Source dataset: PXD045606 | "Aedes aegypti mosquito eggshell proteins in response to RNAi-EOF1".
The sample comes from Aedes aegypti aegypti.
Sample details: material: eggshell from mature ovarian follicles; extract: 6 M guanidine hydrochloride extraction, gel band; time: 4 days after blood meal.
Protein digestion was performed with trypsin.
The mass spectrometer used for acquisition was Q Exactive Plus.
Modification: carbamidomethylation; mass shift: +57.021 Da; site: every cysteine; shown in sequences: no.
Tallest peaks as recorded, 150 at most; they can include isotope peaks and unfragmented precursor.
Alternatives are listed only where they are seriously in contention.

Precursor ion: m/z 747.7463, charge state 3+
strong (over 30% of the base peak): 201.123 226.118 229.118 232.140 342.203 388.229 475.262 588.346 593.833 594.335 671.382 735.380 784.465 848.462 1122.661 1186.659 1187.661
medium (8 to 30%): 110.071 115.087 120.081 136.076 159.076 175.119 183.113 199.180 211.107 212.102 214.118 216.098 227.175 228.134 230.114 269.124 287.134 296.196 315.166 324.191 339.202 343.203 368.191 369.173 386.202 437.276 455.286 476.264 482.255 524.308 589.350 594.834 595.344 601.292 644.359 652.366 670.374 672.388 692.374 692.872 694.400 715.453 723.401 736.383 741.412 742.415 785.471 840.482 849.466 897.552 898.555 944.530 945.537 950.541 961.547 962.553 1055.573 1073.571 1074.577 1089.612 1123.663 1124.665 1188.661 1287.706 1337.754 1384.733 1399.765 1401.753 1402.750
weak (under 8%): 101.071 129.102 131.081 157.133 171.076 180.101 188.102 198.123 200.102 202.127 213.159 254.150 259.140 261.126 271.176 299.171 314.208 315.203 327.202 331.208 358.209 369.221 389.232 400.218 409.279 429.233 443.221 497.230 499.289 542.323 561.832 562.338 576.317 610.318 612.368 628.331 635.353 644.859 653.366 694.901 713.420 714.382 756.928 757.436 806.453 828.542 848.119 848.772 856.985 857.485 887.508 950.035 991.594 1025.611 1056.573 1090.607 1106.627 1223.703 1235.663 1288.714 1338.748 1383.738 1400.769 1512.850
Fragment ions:
y1 +R: 175.119
y2 +G: 232.140
y3 +V: 331.208
y4 +G: 388.229
y5 +S: 475.262
y6 +L: 588.346
y7 +M[+15.9949]: 735.380
y7^2: 368.191
y8 +L: 848.462
y9 +L: 961.547
y10 +Q: 1089.612
y11 +P: 1186.659
y11^2: 593.833
y12 +T: 1287.706
y12^2: 644.359
y13 +N: 1401.753
b2 +EV: 229.118
b3 +I: 342.203
b4 +L: 455.286
b5 +S: 542.323
b7 +AG: 670.374
b8 +A: 741.412
b9 +V: 840.482
b11 +NT: 1055.573
y7-CH4SO: 671.382
y8-CH4SO: 784.465
y9-CH4SO: 897.552
y9-NH3: 944.530
y10-CH4SO: 1025.611
y11-CH4SO: 1122.661
y11-CH4SO^2: 561.832
y12-CH4SO: 1223.703
y12-H2O^2: 635.353
y13-CH4SO: 1337.754
y13-H2O: 1383.738
y13-NH3: 1384.733
y13-H2O^2: 692.374
b2-H2O: 211.107
b3-H2O: 324.191
b4-H2O: 437.276
b5-H2O: 524.308
b7-H2O: 652.366
b8-H2O: 723.401
a2: 201.123
a3: 314.208
a8: 713.420
SA-CO internal: 131.081
SA internal: 159.076
NT-CO internal: 188.102
PQ-CO internal: 198.123
IL-CO internal: 199.180
AGA internal: 200.102
VI internal: 213.159
VN internal: 214.118
NT internal: 216.098
PQ internal: 226.118
IL internal: 227.175
GAV internal: 228.134
LM[+15.9949] internal: 261.126
SAGA internal: 287.134
AGAV internal: 299.171
VNT internal: 315.166
PQL internal: 339.202
AVNT internal: 386.202
imm. Q: 101.071
a2 iso1: 202.127
b3 iso1: 343.203
y4 iso1: 389.232
y5 iso1: 476.264
y11-CH4SO^2 iso1: 562.338
y6 iso1: 589.350
y11^2 iso1: 594.335
y11^2 iso2: 594.834
y12^2 iso1: 644.859
b7-H2O iso1: 653.366
y7-CH4SO iso1: 672.388
y13-H2O^2 iso1: 692.872
y7 iso1: 736.383
b8 iso1: 742.415
y8-CH4SO iso1: 785.471
y8 iso1: 849.466
y9-CH4SO iso1: 898.555
y9-NH3 iso1: 945.537
y9 iso1: 962.553
b11 iso1: 1056.573
y10 iso1: 1090.607
y11-CH4SO iso1: 1123.663
y11-CH4SO iso2: 1124.665
y11 iso1: 1187.661
y11 iso2: 1188.661
y12 iso1: 1288.714
y13-CH4SO iso1: 1338.748
y13 iso1: 1402.750
Proposed peptides:
* EVILSAGAVNTPQLLM[+15.9949]LSGVGR, very high, 99%
Molecular formula: C97H169N27O31S
Cleavages seen: 19 of 21
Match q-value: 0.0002
Taxon: Aedes aegypti
Neutral mass: 2240.217 Da
Residues whose order the peaks leave open: E1-V2, A6-G7